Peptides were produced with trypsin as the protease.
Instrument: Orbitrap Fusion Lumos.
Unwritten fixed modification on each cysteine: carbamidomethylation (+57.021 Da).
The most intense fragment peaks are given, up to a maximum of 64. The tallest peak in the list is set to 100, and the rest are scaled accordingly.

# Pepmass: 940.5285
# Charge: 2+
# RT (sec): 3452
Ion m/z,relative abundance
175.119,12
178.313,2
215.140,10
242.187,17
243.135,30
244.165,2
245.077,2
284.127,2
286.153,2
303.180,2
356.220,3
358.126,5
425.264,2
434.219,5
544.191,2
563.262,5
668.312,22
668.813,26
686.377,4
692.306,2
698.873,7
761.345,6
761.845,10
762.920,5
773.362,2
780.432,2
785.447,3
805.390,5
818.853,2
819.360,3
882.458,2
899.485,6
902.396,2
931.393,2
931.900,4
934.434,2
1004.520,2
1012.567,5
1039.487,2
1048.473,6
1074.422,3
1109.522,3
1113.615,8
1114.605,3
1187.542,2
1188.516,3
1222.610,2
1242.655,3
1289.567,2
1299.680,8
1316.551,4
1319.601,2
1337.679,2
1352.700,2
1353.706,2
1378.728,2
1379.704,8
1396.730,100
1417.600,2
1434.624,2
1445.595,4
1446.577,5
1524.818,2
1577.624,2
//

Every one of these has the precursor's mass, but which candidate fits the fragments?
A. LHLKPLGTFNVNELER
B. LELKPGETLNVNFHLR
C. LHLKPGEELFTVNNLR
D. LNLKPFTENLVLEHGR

The answer is B.

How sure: almost certain
Peaks accounted for: 175.119 (y_1) | 425.264 (y_3) | 686.377 (y_5) | 785.447 (y_6) | 899.485 (y_7) | 1012.567 (y_8) | 1113.615 (y_9) | 1242.655 (y_10) | 1299.680 (y_11) | 1396.730 (y_12) | 698.873 (y_12²⁺) | 1524.818 (y_13) | 762.920 (y_13²⁺) | 243.135 (b_2) | 356.220 (b_3) | 882.458 (y_7-NH3) | 1378.728 (y_12-H2O) | 1379.704 (y_12-NH3) | 215.140 (a_2) | 242.187 (int. LK) | 284.127 (int. PGE)